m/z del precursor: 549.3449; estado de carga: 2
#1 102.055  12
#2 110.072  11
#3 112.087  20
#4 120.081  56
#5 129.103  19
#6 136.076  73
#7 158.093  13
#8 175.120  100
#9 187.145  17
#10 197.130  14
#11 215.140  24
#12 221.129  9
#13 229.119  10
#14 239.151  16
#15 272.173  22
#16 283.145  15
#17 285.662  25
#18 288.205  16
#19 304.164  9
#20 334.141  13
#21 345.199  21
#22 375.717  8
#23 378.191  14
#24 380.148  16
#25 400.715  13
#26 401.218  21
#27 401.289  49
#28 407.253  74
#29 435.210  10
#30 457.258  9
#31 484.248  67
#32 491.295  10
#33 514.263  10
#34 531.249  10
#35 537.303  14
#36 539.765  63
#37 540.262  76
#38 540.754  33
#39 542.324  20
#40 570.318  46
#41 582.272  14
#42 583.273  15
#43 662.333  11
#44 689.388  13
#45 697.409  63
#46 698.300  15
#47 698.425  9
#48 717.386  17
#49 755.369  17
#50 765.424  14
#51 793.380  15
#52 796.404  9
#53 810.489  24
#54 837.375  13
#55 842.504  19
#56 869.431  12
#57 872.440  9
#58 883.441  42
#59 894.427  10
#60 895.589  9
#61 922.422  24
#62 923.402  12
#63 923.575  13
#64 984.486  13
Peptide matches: {"VRQVVDLIR": "98%"}
Elemental formula: C48H88N16O13
Precursor mass error: +3.2 ppm
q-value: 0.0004
Order taken from the database: V1-R2, Q3-D6
Ions assigned:
y1 175.120
b6 697.409
y3 401.289
b7 810.489
Imm-R-NH3 112.087
y7 842.504
y2 288.205
b2-NH3 239.151
b8 923.575
y1-NH3 158.093
y8-NH3++ 491.295

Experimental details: Origin (species): Desulfofundulus sp. TPOSR. Conditions of this sample: strain: TPOSR (DSM 110707); genome: GCF_011393055.1; material: cells; treatment: lactate (20 mM) as electron donor; time: mid-exponential phase. Digest: trypsin. MS instrument: Orbitrap Exploris 480 | fragmentation: HCD.